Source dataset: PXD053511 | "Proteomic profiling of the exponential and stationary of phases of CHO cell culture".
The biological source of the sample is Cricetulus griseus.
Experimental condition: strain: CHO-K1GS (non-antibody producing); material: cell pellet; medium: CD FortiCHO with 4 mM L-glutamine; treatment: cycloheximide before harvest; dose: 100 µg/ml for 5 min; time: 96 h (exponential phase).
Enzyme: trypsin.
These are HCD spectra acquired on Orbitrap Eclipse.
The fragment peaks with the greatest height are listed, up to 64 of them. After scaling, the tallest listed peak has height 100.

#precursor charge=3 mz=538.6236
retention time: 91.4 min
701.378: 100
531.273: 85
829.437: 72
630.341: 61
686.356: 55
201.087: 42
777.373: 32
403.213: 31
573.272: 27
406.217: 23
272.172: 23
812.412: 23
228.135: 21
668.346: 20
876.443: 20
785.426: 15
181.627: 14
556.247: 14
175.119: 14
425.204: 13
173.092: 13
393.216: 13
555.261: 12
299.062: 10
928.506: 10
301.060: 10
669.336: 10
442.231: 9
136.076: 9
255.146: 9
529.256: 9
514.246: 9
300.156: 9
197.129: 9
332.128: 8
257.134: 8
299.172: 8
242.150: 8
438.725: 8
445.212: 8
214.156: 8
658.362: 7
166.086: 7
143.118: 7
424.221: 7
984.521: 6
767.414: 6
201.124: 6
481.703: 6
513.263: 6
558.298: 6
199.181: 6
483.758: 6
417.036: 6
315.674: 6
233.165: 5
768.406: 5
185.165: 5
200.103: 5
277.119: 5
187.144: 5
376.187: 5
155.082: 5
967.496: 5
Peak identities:
| m/z | ion |
|---|---|
| 175.119 | y1 +R |
| 272.172 | y2 +P |
| 403.213 | y3 +M |
| 531.273 | y4 +Q |
| 630.341 | y5 +V |
| 315.674 | y5++ |
| 701.378 | y6 +A |
| 829.437 | y7 +Q |
| 928.506 | y8 +V |
| 242.150 | b2 +QL |
| 442.231 | b4 +AE |
| 573.272 | b5 +M |
| 686.356 | b6 +L |
| 785.426 | b7 +V |
| 984.521 | b9 +QA |
| 255.146 | y2-NH3 |
| 513.263 | y4-H2O |
| 514.246 | y4-NH3 |
| 812.412 | y7-NH3 |
| 424.221 | b4-H2O |
| 425.204 | b4-NH3 |
| 555.261 | b5-H2O |
| 556.247 | b5-NH3 |
| 668.346 | b6-H2O |
| 669.336 | b6-NH3 |
| 767.414 | b7-H2O |
| 967.496 | b9-NH3 |
| 214.156 | a2 |
| 658.362 | a6 |
| 173.092 | internal AE-CO |
| 200.103 | internal QA |
| 201.087 | internal AE |
| 228.135 | internal VQ |
| 299.172 | internal VQA |
| 332.128 | internal AEM |
| 445.212 | internal LAEM |
Best match: QLAEMLVQAVQMPR - 0.99
PTMs: none
Theoretical neutral mass: 1612.8429 Da
Error: +3.7 ppm
Matched intensity: 75%
Backbone bonds with an ion: 11 of 13
Measured neutral mass: 1612.849 Da
Order not shown by the fragments: Q1-L2, A3-E4